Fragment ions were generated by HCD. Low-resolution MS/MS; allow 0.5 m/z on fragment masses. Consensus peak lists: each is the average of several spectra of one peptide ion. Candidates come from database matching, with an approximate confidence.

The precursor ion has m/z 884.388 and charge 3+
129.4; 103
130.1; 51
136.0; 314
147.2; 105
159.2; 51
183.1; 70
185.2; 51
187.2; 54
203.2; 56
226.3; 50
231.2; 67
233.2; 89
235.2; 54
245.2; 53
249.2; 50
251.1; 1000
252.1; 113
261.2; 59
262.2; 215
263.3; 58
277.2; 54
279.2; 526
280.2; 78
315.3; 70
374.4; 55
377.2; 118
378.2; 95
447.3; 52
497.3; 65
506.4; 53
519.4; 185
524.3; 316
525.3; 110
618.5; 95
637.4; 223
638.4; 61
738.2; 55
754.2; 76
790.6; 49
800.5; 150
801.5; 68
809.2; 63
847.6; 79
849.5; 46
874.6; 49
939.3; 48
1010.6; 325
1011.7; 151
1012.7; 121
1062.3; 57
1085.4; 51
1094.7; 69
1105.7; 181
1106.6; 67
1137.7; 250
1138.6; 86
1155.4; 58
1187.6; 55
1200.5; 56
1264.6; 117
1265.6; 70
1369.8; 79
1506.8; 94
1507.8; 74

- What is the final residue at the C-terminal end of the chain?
  Lysine (K).

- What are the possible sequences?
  {"DYVSYM[Oxidation]ELQHDEDPLYIFDDK": "99%"}

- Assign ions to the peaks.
  147.2 is y(1); 262.2 is y(2); 377.2 is y(3); 524.3 is y(4); 637.4 is y(5); 800.5 is y(6); 1010.6 is y(8); 1369.8 is y(11); 1506.8 is y(12); 874.6 is y(14)^2; 939.3 is y(15)^2; 1137.7 is y(18)^2; 279.2 is b(2); 233.2 is b(4)^2; 130.1 is y(1)-NH3; 245.2 is y(2)-NH3; 261.2 is b(2)-H2O; 447.3 is b(4)-H2O; 1264.6 is b(10)-H2O; 251.1 is a(2); 136.0 is imm Y; 525.3 is y(4) iso1; 638.4 is y(5) iso1; 801.5 is y(6) iso1; 1011.7 is y(8) iso1; 1507.8 is y(12) iso1

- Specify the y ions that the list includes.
  y1, y2, y3, y4, y5, y6, y8, y11, y12, y14, y15 and y18.

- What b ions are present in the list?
  b2 and b4.

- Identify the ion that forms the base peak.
  mz=251.1; ion=a(2); description=the first 2 residues (DY), charge 1+, minus CO

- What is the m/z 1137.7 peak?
  The peak at m/z 1137.7 is assigned to y(18)^2, which represents the last 18 residues (SYMELQHDEDPLYIFDDK), charge 2+.